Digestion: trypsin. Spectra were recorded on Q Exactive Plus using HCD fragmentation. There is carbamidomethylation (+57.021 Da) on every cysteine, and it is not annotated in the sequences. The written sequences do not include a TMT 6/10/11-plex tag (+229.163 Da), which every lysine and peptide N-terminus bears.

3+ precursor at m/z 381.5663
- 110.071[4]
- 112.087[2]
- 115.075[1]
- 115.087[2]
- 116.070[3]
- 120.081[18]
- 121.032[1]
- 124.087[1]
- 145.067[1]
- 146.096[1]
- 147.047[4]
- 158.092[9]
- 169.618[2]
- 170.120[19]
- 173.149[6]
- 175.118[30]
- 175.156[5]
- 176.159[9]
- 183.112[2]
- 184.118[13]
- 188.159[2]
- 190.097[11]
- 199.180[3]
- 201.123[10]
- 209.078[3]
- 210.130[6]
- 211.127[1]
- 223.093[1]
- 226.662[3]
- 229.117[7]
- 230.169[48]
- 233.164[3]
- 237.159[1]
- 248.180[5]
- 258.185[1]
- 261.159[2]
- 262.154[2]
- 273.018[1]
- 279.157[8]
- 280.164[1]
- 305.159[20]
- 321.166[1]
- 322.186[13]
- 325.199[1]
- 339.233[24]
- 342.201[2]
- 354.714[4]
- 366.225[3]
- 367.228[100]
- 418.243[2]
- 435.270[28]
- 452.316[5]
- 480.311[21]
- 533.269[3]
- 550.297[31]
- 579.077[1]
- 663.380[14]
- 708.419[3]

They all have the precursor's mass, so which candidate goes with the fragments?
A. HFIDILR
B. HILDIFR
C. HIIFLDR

The answer is HILDIFR, option B. b and y ions matched in the spectrum: 3 for A, 10 for B and 6 for C.

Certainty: confident
Annotated peaks: [(110.071, "immonium H"), (112.087, "immonium R-17"), (120.081, "immonium F"), (158.092, "y1-17"), (175.118, "y1"), (184.118, "b1^2+"), (201.123, "int. LD-28"), (229.117, "int. LD"), (230.169, "tag ion"), (233.164, "int. IF-28"), (261.159, "int. IF"), (305.159, "y2-17"), (322.186, "y2"), (339.233, "a1"), (342.201, "int. ILD"), (354.714, "b4^2+"), (367.228, "b1"), (418.243, "y3-17"), (435.270, "y3"), (452.316, "a2"), (480.311, "b2"), (533.269, "y4-17"), (550.297, "y4"), (663.380, "y5"), (708.419, "b4")]